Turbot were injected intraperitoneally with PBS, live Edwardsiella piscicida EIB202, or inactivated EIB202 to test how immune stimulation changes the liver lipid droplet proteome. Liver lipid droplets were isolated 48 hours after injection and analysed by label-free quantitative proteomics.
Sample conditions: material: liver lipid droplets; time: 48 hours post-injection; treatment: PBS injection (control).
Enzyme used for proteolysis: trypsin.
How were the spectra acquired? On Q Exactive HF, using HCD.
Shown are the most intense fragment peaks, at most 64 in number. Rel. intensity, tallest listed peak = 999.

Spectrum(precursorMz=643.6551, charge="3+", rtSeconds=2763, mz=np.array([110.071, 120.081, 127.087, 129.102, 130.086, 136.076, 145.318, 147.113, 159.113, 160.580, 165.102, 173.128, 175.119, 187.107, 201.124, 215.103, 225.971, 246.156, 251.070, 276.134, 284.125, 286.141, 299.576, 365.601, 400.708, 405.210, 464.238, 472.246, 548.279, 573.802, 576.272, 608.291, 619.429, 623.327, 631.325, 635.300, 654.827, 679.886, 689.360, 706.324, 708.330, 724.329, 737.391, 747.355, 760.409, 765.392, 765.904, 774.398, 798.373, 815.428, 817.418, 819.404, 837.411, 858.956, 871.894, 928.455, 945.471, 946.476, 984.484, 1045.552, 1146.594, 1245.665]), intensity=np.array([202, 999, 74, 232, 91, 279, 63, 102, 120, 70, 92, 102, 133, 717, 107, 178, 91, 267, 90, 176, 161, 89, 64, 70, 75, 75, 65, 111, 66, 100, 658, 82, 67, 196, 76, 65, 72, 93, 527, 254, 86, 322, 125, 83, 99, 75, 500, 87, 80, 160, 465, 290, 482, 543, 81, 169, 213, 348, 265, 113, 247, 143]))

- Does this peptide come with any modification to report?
  No, none.

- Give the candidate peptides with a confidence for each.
  LHGADETLFQQLSQDAR, 99%

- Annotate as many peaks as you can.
  110.071: imm H
120.081: imm F
173.128: LS-CO internal
175.119: y1
201.124: LS internal
246.156: y2
276.134: FQ internal
464.238: y8-H2O²⁺
576.272: y5
689.360: y6
706.324: b7-H2O
724.329: b7
817.418: y7
819.404: b8-H2O
837.411: b8
928.455: y8-NH3
945.471: y8
984.484: b9
Likely interfering peptide: DVSVGDIVTVGEC[Carbamidomethyl]RPLSK, charge 3, m/z 644.34; its peaks: y1 147.113, b2 215.103, y6 760.409, y8 946.476, y9 1045.552, y10 1146.594, y11 1245.665